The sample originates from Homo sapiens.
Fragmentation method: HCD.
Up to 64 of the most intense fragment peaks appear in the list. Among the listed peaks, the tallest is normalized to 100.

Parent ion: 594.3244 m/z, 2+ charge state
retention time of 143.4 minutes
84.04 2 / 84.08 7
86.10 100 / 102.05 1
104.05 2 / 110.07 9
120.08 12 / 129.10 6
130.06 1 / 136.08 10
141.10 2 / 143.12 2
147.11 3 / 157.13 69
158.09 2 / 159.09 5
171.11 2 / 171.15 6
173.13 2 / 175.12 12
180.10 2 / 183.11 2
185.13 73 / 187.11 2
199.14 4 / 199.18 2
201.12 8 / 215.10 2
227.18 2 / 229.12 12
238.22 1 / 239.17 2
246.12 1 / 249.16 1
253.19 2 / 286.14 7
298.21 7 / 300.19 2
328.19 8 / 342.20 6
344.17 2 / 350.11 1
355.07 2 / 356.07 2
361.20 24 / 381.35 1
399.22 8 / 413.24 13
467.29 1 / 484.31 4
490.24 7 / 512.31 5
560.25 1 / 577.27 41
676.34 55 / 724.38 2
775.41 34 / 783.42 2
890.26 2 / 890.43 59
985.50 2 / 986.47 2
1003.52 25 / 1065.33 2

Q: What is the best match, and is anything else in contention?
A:
1. ALLDVVSEWR, probability 0.99

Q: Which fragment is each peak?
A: 84.04 imm(E-18) | 86.10 imm(L/I) | 102.05 imm(E) | 157.13 a2 | 158.09 y1-17 | 159.09 imm(W) | 171.15 internal VV-28 | 175.12 y1 | 185.13 b2 | 187.11 internal VS | 199.14 internal VV | 199.18 internal LL-28 | 201.12 internal LD-28 | 215.10 internal DV | 227.18 internal LL | 229.12 internal LD | 298.21 b3 | 328.19 internal LDV | 342.20 internal LLD | 344.17 y2-17 | 361.20 y2 | 413.24 b4 | 484.31 a5 | 490.24 y3 | 512.31 b5 | 560.25 y4-17 | 577.27 y4 | 676.34 y5 | 775.41 y6 | 890.43 y7 | 1003.52 y8

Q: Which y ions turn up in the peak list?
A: y1, y2, y3, y4, y5, y6, y7 and y8.

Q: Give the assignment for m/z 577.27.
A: The identity of the m/z 577.27 peak is y4: the last 4 residues (SEWR), charge 1+.